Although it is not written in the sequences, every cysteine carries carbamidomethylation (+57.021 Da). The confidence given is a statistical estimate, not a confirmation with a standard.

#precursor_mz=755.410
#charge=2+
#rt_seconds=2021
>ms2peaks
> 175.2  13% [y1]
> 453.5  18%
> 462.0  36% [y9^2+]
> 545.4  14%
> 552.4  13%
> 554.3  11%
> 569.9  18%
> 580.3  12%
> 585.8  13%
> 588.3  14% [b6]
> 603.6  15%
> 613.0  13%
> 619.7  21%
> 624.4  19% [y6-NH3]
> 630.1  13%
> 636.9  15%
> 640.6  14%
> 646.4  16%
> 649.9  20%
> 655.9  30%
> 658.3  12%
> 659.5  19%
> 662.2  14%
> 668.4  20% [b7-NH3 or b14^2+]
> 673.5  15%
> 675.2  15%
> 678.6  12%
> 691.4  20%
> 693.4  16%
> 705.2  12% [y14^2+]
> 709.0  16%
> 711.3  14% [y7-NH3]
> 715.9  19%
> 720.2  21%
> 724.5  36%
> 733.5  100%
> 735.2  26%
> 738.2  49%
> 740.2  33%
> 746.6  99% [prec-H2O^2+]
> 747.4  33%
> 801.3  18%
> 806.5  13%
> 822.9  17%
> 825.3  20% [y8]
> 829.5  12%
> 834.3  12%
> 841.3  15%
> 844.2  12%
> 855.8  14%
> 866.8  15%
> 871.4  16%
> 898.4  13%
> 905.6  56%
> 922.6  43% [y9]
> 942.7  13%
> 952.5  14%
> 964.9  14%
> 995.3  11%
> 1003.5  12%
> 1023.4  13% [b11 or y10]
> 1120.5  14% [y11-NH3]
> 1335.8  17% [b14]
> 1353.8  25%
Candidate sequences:
#1 TVATNTPPSPGVGRR, 90%
PTMs: none
Monoisotopic mass: 1508.8059 Da
Matched intensity: 25%
From protein: Tensin-1 isoform X1 (TNS1, A0A6J0UJ78)
Position in protein: 1414-1428
Species: Pogona vitticeps
Measured neutral mass: 1508.805 Da
Residues the ladder does not order: V2-T6, P8-R14

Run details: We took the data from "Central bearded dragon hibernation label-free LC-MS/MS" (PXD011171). The sample is from Pogona vitticeps. Tissue homogenized in RIPA buffer with protease inhibitors, trypsin digestion, nanoLC C18 60 min gradient, Orbitrap Fusion Lumos positive DDA, HCD with ion-trap MS2, label-free quantification, Mascot search. Enzymatic digestion was performed using trypsin. Data were collected on Orbitrap Fusion Lumos. Fragment m/z values are accurate only to about 0.5.